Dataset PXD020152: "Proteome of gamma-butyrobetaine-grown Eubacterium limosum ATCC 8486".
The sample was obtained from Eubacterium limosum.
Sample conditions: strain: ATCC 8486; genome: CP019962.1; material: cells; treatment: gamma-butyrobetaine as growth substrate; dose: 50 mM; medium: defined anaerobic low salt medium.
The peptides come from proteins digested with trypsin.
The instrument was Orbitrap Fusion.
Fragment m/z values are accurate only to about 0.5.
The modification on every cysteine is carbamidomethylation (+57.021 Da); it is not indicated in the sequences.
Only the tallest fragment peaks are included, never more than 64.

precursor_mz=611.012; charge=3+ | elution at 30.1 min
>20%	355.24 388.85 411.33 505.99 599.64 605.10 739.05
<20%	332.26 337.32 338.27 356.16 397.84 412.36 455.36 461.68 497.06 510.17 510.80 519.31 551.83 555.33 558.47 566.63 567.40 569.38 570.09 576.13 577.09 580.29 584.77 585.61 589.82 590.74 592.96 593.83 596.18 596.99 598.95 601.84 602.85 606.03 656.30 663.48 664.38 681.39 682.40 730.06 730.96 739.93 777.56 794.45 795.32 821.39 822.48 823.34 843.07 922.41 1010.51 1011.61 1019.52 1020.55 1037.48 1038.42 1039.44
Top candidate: KLIPQTIDTPDYSVLK (toss-up); KLIPQTLDTPDYSVLK (toss-up)
I/L variants: identical fragment masses.
Observed mass: 1830.014 Da
Peak assignments (top candidate): 821.39 y7, 411.33 y7^2, 922.41 y8, 461.68 y8^2, 1037.48 y9, 519.31 y9^2, 576.13 y10^2, 739.05 y13^2, 355.24 b3, 580.29 b5, 681.39 b6, 794.45 b7, 397.84 b7^2, 455.36 b8^2, 1010.51 b9, 505.99 b9^2, 730.06 y13-H2O^2, 605.10 prec-H2O^3, 356.16 b3 M+1, 682.40 b6 M+1, 822.48 y7 M+1, 1011.61 b9 M+1, 1038.42 y9 M+1